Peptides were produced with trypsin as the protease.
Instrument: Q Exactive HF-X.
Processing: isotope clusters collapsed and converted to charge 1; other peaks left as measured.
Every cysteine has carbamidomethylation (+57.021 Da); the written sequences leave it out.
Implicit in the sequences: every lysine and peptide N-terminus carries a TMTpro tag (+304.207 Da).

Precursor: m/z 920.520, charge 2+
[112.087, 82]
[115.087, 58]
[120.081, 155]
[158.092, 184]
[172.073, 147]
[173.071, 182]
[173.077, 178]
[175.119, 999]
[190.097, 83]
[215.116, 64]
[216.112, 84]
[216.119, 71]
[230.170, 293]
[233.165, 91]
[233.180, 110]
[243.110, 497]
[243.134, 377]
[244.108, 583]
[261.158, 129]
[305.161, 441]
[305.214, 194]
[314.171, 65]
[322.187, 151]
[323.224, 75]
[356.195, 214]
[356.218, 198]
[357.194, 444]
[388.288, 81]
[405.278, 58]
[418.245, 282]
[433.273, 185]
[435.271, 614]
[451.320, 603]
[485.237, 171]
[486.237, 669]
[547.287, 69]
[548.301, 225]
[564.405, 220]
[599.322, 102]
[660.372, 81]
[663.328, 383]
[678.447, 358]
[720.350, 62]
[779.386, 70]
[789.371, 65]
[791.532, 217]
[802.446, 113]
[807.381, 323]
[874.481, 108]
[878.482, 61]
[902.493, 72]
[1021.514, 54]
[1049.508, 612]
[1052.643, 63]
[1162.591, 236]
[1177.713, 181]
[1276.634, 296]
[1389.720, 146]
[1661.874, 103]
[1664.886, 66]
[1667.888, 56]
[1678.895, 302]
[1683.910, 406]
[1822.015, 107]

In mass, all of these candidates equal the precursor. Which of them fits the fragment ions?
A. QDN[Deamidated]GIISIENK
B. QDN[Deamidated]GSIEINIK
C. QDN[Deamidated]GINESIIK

B; QDN[Deamidated]GSIEINIK.

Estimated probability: 0.99
Identified fragments: whole tag 305.214 | internal-IEI 356.218 | a1 405.278 | b1 433.273 | y1 451.320 | b2 548.301 | y2 564.405 | b3 663.328 | y3 678.447 | b4 720.350 | a5 779.386 | b5-H2O 789.371 | y4 791.532 | b5 807.381 | a7 1021.514 | b7 1049.508 | b8 1162.591 | y8 1177.713 | b9 1276.634 | b10 1389.720